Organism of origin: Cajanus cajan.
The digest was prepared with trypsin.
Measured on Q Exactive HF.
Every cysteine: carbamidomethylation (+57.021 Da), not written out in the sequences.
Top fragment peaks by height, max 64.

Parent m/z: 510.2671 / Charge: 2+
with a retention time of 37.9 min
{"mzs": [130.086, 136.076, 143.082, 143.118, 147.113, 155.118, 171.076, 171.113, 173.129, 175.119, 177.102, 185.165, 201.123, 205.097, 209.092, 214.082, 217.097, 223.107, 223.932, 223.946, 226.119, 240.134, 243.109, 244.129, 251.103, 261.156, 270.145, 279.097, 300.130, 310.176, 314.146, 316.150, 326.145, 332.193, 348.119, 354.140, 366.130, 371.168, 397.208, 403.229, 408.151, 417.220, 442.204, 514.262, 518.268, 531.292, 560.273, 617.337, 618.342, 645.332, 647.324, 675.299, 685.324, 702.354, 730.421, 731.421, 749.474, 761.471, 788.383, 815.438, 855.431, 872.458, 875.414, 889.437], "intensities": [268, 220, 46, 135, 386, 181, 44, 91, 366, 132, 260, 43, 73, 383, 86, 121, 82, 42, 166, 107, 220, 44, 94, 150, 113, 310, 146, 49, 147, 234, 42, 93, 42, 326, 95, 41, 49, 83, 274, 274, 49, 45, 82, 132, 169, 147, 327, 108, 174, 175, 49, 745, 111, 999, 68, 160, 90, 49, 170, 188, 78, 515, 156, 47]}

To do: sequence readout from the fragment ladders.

The precursor appears at m/z 510.2671 with charge 2+; its neutral mass is 1018.520 Da.

Take water plus a proton (19.018) as the start and read the y series from the C-terminus:
y1 147.113: +128.095 = K
y2 261.156: +114.043 = N
y3 332.193: +71.037 = A
y4 403.229: +71.036 = A
y5 531.292: +128.063 = Q
y6 645.332: +114.040 = N
y7 702.354: +57.022 = G
y8 815.438: +113.084 = L/I
y9 872.458: +57.020 = G
MH+ exceeds the last y ion by 147.07, corresponding to F

The assignment is FGLGNQAANK, and calculation gives its mass as 1018.520 Da. Telling L from I takes more than these masses.

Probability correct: 0.99
Fragment annotation: y1-NH3 = 130.086, int AA = 143.082, int GL-CO = 143.118, y1 = 147.113, int GL = 171.113, a2 = 177.102, b2 = 205.097, int NQ = 243.109, y2-NH3 = 244.129, y2 = 261.156, int GNQ = 300.130, int NQA = 314.146, y3 = 332.193, int GNQA = 371.168, y4 = 403.229, y5-NH3 = 514.262, y5 = 531.292, y6 = 645.332, y7-NH3 = 685.324, y7 = 702.354, y8 = 815.438, y9-NH3 = 855.431, y9 = 872.458
Looks chimeric with: STVLVTGAGGR, charge 2, m/z 509.29; its peaks: y1 = 175.119, y5 = 417.220, y6 = 518.268, y7 = 617.337, y8 = 730.421